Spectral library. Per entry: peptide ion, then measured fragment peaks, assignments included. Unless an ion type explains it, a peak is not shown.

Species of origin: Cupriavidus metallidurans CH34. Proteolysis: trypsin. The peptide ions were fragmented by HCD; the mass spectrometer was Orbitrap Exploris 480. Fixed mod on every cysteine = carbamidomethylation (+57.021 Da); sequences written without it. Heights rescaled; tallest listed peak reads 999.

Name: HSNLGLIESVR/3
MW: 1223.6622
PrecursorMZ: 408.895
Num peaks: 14
158.092 163 y1-NH3
175.119 704 y1
225.098 110 b2
257.160 62 y2-NH3
321.131 60 b3-H2O
339.139 233 b3
361.219 275 y3
472.251 99 y4-H2O
490.262 690 y4
509.245 359 b5
517.272 999 b10-NH3++
603.345 332 y5
622.330 233 b6
716.432 91 y6
Confidence: 0.99

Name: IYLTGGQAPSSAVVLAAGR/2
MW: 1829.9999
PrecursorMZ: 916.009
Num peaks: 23
159.077 53 internal TG
175.118 75 y1
185.165 83 internal VL-CO
213.160 106 internal VL
215.140 102 internal LT
232.140 64 y2
243.106 50 internal GGQ
249.159 412 a2
272.125 72 internal PSS
277.155 457 b2
303.174 68 y3
344.155 107 internal TGGQ
374.214 100 y4
378.204 50 internal YLT
390.238 59 b3
487.301 66 y5
843.497 59 y9
930.531 61 y10
1027.586 999 y11
1098.620 413 y12
1283.709 190 y14
1340.715 332 y15
1441.770 270 y16
Confidence: 0.99

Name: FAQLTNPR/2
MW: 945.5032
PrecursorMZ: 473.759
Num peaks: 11
101.071 408 Imm-Q
120.081 999 Imm-F
158.092 110 y1-NH3
175.119 539 y1
191.117 348 a2
219.113 150 b2
255.146 172 y2-NH3
272.172 299 y2
487.262 204 y4
600.345 306 y5
728.406 103 y6
Confidence: 0.95

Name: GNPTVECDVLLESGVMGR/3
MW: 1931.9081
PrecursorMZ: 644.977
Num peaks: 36
155.046 99 b2-NH3
158.092 94 y1-NH3
171.113 168 internal PT-CO
172.071 184 b2
173.128 62 internal TV-CO
175.119 255 y1
181.097 131 internal PT-H2O
199.108 117 internal PT
201.124 62 internal TV
215.113 83 y2-NH3
215.139 115 internal LE-CO
232.140 149 y2
243.135 94 internal LE
244.131 71 internal SGV
276.065 75 internal CD
346.154 98 y3-NH3
352.160 125 b4-H2O
363.181 217 y3
375.133 71 internal CDV
427.217 108 internal PTVE
451.231 95 b5-H2O
462.250 102 y4
504.176 79 internal VECD
519.270 473 y5
606.302 888 y6
702.275 285 internal PTVECD
717.332 204 y7-H2O
735.345 999 y7
830.422 55 y8-H2O
848.429 630 y8
873.343 88 b8
954.391 66 b9-H2O
961.513 261 y9
972.403 111 b9
1068.472 56 b10-NH3
1085.495 75 b10
Confidence: 0.99

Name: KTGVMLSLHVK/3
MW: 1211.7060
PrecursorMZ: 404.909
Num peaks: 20
129.102 999 y1-H2O
130.086 99 y1-NH3
147.113 141 y1
246.182 46 y2
258.146 91 internal TGV
270.143 42 b3-NH3
320.171 85 internal SLH-H2O
338.181 330 internal SLH
358.247 52 a4
368.230 44 b4-H2O
369.215 67 b4-NH3
383.239 204 y3
386.239 262 b4
437.249 84 internal SLHV
451.264 69 internal LSLH
489.288 73 a5
496.321 86 y4
517.282 173 b5
583.355 369 y5
827.481 89 y7
Confidence: 0.99